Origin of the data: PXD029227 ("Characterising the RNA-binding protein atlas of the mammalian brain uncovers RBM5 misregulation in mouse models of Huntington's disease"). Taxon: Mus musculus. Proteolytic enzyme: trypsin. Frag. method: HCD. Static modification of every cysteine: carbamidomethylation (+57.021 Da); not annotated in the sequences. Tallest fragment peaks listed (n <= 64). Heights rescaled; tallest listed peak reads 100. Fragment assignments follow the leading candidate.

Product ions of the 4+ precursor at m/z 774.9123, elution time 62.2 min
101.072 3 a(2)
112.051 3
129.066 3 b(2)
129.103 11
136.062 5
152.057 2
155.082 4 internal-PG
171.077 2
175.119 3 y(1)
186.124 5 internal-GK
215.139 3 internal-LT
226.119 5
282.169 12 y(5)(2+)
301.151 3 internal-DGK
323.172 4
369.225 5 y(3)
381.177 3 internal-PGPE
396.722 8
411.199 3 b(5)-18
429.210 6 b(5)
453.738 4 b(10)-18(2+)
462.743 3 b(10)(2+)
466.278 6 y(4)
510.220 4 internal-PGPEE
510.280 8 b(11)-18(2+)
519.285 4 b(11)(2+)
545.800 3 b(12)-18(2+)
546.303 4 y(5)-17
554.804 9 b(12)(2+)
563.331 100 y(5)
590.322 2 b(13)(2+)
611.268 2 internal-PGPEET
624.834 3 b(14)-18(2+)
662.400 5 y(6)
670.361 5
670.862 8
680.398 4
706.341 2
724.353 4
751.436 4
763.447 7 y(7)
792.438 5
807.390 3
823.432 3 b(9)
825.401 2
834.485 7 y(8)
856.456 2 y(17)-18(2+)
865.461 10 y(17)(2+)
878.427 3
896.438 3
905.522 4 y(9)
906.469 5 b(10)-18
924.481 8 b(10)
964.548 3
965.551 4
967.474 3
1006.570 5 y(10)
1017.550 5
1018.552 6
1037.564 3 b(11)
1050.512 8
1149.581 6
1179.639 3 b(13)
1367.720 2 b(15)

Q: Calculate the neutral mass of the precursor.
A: Result 3095.620 Da; calc: (m/z − 1.00728) × 4.

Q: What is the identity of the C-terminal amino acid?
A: Arginine [R].

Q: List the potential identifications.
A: GADGKPPSLTLAASTPGPEETLTAATVPPPPR, 99%

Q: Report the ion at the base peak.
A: Ion y(5) is the peak at m/z 563.331: the last 5 residues (PPPPR), charge 1+.

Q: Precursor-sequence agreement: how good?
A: We calculate m/z 774.9107, so the error is +2.0 ppm.

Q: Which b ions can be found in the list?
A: b2, b5, b9, b10, b11, b12, b13 and b15.